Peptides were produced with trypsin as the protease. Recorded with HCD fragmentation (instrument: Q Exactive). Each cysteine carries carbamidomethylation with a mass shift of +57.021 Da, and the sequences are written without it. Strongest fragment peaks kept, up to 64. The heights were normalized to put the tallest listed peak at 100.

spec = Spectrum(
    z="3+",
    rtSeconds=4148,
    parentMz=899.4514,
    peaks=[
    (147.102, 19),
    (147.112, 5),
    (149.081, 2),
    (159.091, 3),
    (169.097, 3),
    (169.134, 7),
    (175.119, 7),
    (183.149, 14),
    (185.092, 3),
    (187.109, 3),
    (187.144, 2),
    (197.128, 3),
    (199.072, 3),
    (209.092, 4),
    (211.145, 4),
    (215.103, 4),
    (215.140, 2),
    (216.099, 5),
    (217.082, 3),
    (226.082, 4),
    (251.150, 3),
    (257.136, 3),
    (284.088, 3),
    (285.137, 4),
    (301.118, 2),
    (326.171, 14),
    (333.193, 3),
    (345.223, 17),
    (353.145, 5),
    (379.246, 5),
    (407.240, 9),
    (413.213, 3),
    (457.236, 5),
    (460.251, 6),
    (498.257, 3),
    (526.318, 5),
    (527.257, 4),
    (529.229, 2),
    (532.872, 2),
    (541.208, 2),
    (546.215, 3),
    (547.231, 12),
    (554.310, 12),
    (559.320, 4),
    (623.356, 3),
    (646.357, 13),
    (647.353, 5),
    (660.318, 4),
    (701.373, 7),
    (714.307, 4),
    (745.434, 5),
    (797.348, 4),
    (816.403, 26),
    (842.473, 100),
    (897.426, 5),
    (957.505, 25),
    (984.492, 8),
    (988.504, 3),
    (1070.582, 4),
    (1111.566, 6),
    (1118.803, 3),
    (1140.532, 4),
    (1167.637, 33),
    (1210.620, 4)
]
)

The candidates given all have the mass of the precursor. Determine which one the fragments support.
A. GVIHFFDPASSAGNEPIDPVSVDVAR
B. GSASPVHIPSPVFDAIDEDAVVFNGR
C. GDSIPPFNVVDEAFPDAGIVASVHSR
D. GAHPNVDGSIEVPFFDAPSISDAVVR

Chosen: A (GVIHFFDPASSAGNEPIDPVSVDVAR). b and y ions with a match: 15 for A, 2 for B, 2 for C and 3 for D.

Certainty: 99%
Assignments:
| m/z | ion |
|---|---|
| 169.097 | internal-PA |
| 169.134 | internal-PV-CO |
| 175.119 | y1 |
| 183.149 | internal-PI-CO |
| 187.109 | internal-VS |
| 197.128 | internal-PV |
| 211.145 | internal-PI |
| 215.103 | internal-VD |
| 216.099 | internal-SAG |
| 251.150 | internal-IH |
| 285.137 | internal-HF |
| 326.171 | internal-PID |
| 345.223 | y3 |
| 379.246 | a4 |
| 407.240 | b4 |
| 457.236 | b8(2+) |
| 460.251 | y4 |
| 498.257 | internal-PVSVD |
| 526.318 | a5 |
| 527.257 | b10-H2O(2+) |
| 547.231 | internal-HFFD |
| 554.310 | b5 |
| 559.320 | y5 |
| 646.357 | y6 |
| 701.373 | b6 |
| 816.403 | b7 |
| 842.473 | y8 |
| 957.505 | y9 |
| 984.492 | b9 |
| 1070.582 | y10 |
| 1140.532 | b11-H2O |
| 1167.637 | y11 |